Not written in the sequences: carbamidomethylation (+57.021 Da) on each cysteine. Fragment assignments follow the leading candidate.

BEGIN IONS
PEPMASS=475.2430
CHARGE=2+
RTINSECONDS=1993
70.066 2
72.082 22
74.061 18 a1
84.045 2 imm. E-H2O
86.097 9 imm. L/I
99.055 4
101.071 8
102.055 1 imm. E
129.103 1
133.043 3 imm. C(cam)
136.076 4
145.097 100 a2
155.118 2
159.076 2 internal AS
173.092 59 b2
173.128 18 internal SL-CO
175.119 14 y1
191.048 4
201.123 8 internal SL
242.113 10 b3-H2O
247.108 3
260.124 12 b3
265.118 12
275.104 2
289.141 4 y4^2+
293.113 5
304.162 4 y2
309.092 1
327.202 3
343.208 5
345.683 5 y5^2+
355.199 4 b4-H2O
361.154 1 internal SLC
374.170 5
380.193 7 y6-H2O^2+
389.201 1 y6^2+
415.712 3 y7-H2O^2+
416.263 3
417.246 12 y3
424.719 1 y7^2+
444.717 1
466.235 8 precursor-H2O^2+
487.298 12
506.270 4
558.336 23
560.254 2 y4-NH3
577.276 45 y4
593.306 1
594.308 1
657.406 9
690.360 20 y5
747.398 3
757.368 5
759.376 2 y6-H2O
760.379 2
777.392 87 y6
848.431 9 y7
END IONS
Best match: TASLCLER
Posterior probability: 99%
Competing matches: -
PTMs: only the fixed ones; Formula: C38H68N12O14S; Calculated mass: 948.4699 Da; Intensity explained: 76%; Protein match: Zinc finger and BTB domain-containing protein 38 (ZBTB38, Q8NAP3)

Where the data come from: Species sampled: Homo sapiens. Recorded for this sample: strain: U2OS; treatment: hydroxyurea; time: 24 h; extract: His10-SUMO-2 conjugate purification (denaturing). The protein sample was treated with trypsin for digestion. Peptide fragmentation: HCD.